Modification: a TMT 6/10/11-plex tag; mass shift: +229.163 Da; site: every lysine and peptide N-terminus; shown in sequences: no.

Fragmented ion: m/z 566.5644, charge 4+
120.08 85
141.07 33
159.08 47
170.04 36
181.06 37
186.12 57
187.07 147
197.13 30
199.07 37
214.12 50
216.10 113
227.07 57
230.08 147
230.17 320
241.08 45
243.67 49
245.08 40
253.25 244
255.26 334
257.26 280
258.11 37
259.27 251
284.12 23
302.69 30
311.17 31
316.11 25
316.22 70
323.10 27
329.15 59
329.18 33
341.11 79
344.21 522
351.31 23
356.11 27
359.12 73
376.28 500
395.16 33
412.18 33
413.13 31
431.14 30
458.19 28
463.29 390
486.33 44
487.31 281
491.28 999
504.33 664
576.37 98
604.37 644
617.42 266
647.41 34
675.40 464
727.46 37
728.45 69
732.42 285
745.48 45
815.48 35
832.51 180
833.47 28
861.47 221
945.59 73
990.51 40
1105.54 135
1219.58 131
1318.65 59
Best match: NFLAGEEDNVISQIQK [0.99]
PTMs: only the fixed ones
Chemical formula: C94[13C]8H165N23[15N]2O32
Backbone bonds with an ion: 15 of 15
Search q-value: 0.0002
Measured neutral mass: 2262.228 Da
Residues whose order the peaks leave open: none
Fragment annotation: 491.28: b2, 504.33: y2, 604.37: b3, 344.21: b1, 376.28: y1, 675.40: b4, 463.29: a2, 230.17: whole tag, 732.42: b5, 487.31: y2-NH3, 617.42: y3, 861.47: b6, 832.51: y5, 230.08: int. DN, 187.07: int. GE, 1105.54: b8, 1219.58: b9, 216.10: int. SQ, 576.37: a3, 120.08: Imm-F, 341.11: int. EDN-H2O, 945.59: y6, 359.12: int. EDN, 316.22: a1, 728.45: y4-NH3, 1318.65: b10, 329.15: int. DNV, 227.07: int. ED-H2O, 186.12: int. NV-CO, 214.12: int. NV, 159.08: int. GE-CO, 745.48: y4, 486.33: y2-H2O, 990.51: b7, 245.08: int. ED, 258.11: int. AGE, 727.46: y4-H2O, 815.48: y5-NH3, 647.41: a4, 329.18: int. ISQ, 311.17: int. ISQ-H2O, 431.14: int. GEED, 833.47: a6, 458.19: int. EDNV, 316.11: int. GEE

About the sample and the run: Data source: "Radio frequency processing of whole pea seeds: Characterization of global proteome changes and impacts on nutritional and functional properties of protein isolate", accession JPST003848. Taxon: Lathyrus oleraceus subsp. oleraceus. Recorded for this sample: material: seed protein isolate. The protein sample was treated with trypsin for digestion. Measured on Q Exactive.